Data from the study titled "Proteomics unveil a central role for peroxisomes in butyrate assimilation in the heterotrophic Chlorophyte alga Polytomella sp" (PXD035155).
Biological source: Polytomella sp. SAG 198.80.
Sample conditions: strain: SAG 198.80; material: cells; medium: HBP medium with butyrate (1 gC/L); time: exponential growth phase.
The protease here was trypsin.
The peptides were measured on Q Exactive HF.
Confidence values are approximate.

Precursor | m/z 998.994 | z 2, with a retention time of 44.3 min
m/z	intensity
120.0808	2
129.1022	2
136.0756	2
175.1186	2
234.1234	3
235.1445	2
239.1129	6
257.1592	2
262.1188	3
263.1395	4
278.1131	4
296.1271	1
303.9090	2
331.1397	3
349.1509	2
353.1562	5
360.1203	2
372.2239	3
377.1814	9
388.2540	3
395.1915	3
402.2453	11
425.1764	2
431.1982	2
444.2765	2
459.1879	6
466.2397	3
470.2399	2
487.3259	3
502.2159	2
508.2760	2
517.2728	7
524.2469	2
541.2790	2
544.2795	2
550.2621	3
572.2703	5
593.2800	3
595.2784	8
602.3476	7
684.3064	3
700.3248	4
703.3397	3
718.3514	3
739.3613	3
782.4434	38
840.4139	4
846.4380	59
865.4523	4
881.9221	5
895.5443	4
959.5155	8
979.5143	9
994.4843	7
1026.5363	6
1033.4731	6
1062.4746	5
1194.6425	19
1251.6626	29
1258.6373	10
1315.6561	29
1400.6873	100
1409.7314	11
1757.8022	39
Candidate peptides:
1. VYNFSAGPAMLPM[Oxidation]DVLQK, probability 0.99
Mods: oxidation on M13
Elemental formula: C90H141N21O26S2
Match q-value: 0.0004
Protein match: Phosphoserine aminotransferase (PPAR00522_LOCUS22059, A0A7S0VRF6)
Residues whose order the peaks leave open: V1-Y2, S5-A6, P8-M10, P12-M13, L16-K18
Fragment annotation: 388.2540: y3 | 487.3259: y4 | 602.3476: y5 | 846.4380: y7 | 959.5155: y8 | 1258.6373: y11 | 1315.6561: y12 | 263.1395: b2 | 377.1814: b3 | 524.2469: b4 | 129.1022: y1-H2O | 257.1592: y2-H2O | 1194.6425: y11-CH4SO | 1251.6626: y12-CH4SO | 1409.7314: y14-CH4SO | 593.2800: b5-H2O | 235.1445: a2 | 331.1397: NFS-H2O internal | 349.1509: NFS internal | 360.1203: PM[Oxidation]D internal | 459.1879: PM[Oxidation]DV internal | 572.2703: PM[Oxidation]DVL internal | 120.0808: imm(F) | 136.0756: imm(Y)